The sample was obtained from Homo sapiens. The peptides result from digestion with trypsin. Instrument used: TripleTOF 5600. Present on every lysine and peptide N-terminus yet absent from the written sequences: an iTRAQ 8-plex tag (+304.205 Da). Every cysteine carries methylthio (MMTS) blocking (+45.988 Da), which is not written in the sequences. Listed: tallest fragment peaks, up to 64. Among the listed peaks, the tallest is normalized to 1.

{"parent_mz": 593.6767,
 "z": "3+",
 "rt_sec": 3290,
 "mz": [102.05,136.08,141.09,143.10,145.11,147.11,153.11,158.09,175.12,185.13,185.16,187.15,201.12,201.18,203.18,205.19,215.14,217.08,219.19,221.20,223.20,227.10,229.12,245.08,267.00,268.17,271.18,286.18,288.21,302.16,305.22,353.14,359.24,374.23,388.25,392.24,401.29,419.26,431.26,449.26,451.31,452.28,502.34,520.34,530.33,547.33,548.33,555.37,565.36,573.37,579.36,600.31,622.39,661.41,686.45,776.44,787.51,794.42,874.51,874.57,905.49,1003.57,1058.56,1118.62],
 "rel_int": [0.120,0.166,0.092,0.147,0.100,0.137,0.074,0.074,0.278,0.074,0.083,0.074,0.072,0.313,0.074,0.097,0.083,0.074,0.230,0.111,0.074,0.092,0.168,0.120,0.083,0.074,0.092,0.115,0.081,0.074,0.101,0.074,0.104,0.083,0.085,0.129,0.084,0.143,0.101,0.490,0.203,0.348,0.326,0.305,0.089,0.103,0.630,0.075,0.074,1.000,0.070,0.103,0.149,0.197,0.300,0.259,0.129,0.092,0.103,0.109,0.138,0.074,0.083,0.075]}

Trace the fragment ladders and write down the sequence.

The 3+ precursor at m/z 593.6767 corresponds to a neutral mass of 1778.008 Da.

y ions in order from the C-terminus, measured from water plus a proton (19.018):
y1 175.12: +156.10 = R
y2 288.21: +113.09 = L/I
y3 401.29: +113.08 = L/I
y4 502.34: +101.05 = T
y5 573.37: +71.03 = A
y6 686.45: +113.08 = L/I
y7 787.51: +101.06 = T
y9 1003.57: +216.06 = a gap (could be D + T, or E + S, in either order)
From the last y ion to the whole peptide (MH+): 775.45 = a stretch of undetermined residues

Start at 1.007 (a proton) and follow the b series from the N-terminus:
b1 392.24: +391.23 = S with the terminal +304.21
b2 449.26: +57.02 = G
b3 548.33: +99.07 = V
b4 661.41: +113.08 = L/I
b5 776.44: +115.03 = D
b6 905.49: +129.05 = E

Given the precursor mass, the b ion at 905.49 and the y ion at 787.51 break bonds that are 87.02 apart: S

Sequence matched: SGVLDESTIATILR (theoretical mass 1778.009 Da). These steps cannot tell L from I.

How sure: 99%
Peak identities:
573.37  y5
548.33  b3
449.26  b2
502.34  y4
520.34  a3
686.45  y6
175.12  y1
776.44  b5
661.41  b4
905.49  b6
787.51  y7
392.24  b1
245.08  int. DE
102.05  imm(E)
286.18  int. TIA
431.26  b2-H2O
271.18  y2-NH3
530.33  b3-H2O
401.29  y3
288.21  y2
1118.62  y10
555.37  y5-H2O
158.09  y1-NH3
185.13  int. IA
1003.57  y9
268.17  int. TIA-H2O